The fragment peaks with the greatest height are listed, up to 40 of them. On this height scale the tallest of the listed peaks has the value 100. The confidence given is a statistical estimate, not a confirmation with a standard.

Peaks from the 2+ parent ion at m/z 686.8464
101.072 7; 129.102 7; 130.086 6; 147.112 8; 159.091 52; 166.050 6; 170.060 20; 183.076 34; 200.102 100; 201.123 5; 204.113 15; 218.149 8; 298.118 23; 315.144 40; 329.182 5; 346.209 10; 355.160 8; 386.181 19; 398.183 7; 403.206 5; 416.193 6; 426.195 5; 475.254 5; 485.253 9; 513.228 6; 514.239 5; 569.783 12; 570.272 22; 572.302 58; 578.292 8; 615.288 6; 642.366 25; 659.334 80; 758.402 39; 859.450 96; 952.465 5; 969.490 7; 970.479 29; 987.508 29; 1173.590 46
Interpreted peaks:
101.072 → immonium Q
129.102 → y1-18
130.086 → y1-17
147.112 → y1
159.091 → immonium W
183.076 → b2-17
200.102 → b2
201.123 → y2-17
218.149 → y2
315.144 → QW internal
329.182 → y3-17
346.209 → y3
355.160 → PEQ internal
386.181 → b3
398.183 → WQT-18 internal
416.193 → WQT internal
426.195 → PEQA internal
475.254 → y4
485.253 → y9-18^2
514.239 → b4
572.302 → y5
578.292 → y10-18^2
615.288 → b5
659.334 → y6
758.402 → y7
859.450 → y8
969.490 → y9-18
970.479 → y9-17
987.508 → y9
1173.590 → y10
Top candidate: AQWQTVSPEQAK (0.99)
Modifications: none; Calculated monoisotopic mass: 1371.6783 Da; Intensity explained: 84%; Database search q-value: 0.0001; Observed mass: 1371.678 Da; Stretches of unproven order: A1-Q2

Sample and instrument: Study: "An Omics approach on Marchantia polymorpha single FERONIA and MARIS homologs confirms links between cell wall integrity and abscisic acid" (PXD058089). Species: Marchantia polymorpha. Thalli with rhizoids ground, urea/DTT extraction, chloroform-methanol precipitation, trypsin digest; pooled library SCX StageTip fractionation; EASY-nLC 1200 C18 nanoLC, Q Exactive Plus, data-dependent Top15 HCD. Experimental condition: run type: fraction series; material: thallus with rhizoids; pooled conditions: Tak-1, Tak-2, Mpfer-1, Mpmri-1; extract: strong cation exchange fractionation; fraction: SCX fraction 5. The proteins were cleaved with trypsin. Measured on Q Exactive Plus (HCD).